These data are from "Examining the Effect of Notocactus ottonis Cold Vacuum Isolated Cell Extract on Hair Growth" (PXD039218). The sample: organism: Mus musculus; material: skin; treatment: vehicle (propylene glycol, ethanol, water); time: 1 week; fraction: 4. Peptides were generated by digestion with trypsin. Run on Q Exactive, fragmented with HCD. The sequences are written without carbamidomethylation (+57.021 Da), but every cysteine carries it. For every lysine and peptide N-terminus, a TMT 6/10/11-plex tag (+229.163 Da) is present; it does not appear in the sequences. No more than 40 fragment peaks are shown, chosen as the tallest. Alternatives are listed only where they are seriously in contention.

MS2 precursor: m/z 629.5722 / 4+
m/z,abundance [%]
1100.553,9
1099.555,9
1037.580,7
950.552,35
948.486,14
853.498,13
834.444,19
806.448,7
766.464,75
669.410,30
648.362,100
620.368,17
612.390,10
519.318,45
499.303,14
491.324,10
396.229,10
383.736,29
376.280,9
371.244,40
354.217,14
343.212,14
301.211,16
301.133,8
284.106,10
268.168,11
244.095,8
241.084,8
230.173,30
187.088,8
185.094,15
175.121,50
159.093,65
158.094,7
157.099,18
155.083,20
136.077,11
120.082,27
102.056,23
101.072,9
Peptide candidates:
1) AAFEWNEEGAGSSPSPGLQPVR: confident, 99%
Mods: only the fixed ones | Calculated mass: 2514.2342 Da | Intensity explained: 91% | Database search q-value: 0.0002 | Source protein: Pigment epithelium-derived factor (Serpinf1, P97298)
What each peak is: 175.12: y1 | 371.24: y3 | 499.30: y4 | 612.39: y5 | 669.41: y6 | 766.46: y7 | 383.74: y7²⁺ | 853.50: y8 | 950.55: y9 | 1037.58: y10 | 301.21: b1 | 519.32: b3 | 648.36: b4 | 834.44: b5 | 948.49: b6 | 158.09: y1-NH3 | 354.22: y3-NH3 | 491.32: a3 | 620.37: a4 | 806.45: a5 | 155.08: int PG | 157.10: int SP-CO | 185.09: int SP | 244.10: int NE | 268.17: int PGL | 301.13: int WN | 396.23: int PGLQ | 101.07: imm Q | 102.06: imm E | 120.08: imm F | 159.09: imm W | 230.17: cleaved tag